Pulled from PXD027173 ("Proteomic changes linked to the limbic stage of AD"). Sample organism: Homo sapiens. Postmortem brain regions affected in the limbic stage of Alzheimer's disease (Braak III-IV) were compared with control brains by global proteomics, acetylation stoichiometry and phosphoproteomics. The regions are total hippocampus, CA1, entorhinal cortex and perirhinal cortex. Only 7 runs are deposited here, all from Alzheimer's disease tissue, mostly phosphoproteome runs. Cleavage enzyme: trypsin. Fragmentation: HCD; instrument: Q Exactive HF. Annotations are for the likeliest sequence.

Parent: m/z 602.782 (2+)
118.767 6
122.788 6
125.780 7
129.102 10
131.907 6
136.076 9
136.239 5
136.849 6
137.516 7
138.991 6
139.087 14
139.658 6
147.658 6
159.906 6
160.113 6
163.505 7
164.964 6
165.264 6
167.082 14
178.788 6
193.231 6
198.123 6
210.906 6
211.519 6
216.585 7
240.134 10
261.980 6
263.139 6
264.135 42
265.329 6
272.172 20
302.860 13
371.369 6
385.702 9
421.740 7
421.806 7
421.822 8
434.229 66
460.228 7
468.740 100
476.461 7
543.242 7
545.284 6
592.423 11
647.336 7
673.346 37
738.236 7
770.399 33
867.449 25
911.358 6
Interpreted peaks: y8-H3PO4^2 at 468.740 | y7^2 at 434.229 | y5 at 673.346 | y6 at 770.399 | y7 at 867.449 | y2 at 272.172 | b3-H3PO4 at 240.134 | y6^2 at 385.702 | y4 at 545.284
Possible sequences:
  GLS[Phospho]PPQC[Carbamidomethyl]LPR (prob. 99%)
Molecular formula: C48H82N15O17PS
Cleavages seen: 5 of 9
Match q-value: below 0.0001
Protein: SAM and SH3 domain-containing protein 1 (SASH1, O94885)
Species: Homo sapiens